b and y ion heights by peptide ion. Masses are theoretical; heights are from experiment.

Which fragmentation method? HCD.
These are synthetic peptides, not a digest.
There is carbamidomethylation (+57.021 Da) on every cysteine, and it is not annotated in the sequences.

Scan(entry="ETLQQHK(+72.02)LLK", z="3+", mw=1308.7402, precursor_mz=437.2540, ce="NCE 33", mz_array=np.array([147.113, 573.397, 260.197, 710.456, 355.732, 187.144, 373.281, 540.332, 838.515, 483.790, 966.573, 590.856, 231.098, 419.761]), intensity_array=np.array([100, 68, 58, 57, 40, 39, 31, 30, 29, 14, 8, 5, 4, 3]), annotation=["y1", "y4", "y2", "y5", "y5 2+", "y3 2+", "y3", "y8 2+", "y6", "y7 2+", "y7", "y9 2+", "b2", "y6 2+"])

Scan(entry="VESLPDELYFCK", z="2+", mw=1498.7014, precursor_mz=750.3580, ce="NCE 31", mz_array=np.array([1071.482, 229.118, 316.150, 454.212, 536.244, 617.275, 1271.598, 859.402, 147.113, 307.143, 974.429, 730.359, 429.234, 636.302, 1193.573, 1400.640, 883.441, 430.205, 592.786]), intensity_array=np.array([100, 97, 58, 39, 34, 32, 28, 19, 19, 19, 16, 7, 6, 6, 2, 2, 2, 1, 1]), annotation=["y8", "b2", "b3", "y3", "y8 2+", "y4", "y10", "y6", "y1", "y2", "y7", "y5", "b4", "y10 2+", "b10", "y11", "b8", "y6 2+", "y9 2+"])

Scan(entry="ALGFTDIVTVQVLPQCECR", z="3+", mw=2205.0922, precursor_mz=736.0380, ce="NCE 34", mz_array=np.array([849.334, 962.418, 425.171, 185.128, 1061.487, 624.223, 175.119, 752.281, 817.445, 718.377, 335.150, 918.493, 242.150, 605.293, 1145.620, 481.713, 1389.661, 1017.562, 464.192, 490.266, 801.411, 389.218, 1244.688, 376.644]), intensity_array=np.array([100, 18, 15, 12, 9, 7, 7, 7, 6, 6, 5, 4, 4, 3, 3, 2, 2, 2, 2, 1, 1, 1, 1, 1]), annotation=["y6", "y7", "y6 2+", "b2", "y8", "y4", "y1", "y5", "b8", "b7", "y2", "b9", "b3", "b6", "b11", "y7 2+", "y11", "b10", "y3", "b5", "y13 2+", "b4", "b12", "y5 2+"])

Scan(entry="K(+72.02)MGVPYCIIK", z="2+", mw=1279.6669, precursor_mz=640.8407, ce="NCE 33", mz_array=np.array([389.185, 332.164, 147.113, 488.254, 260.197, 949.518, 373.281, 908.400, 748.370, 585.307]), intensity_array=np.array([100, 49, 22, 12, 11, 10, 7, 6, 3, 1]), annotation=["b3", "b2", "y1", "b4", "y2", "y8", "y3", "b7", "b6", "b5"])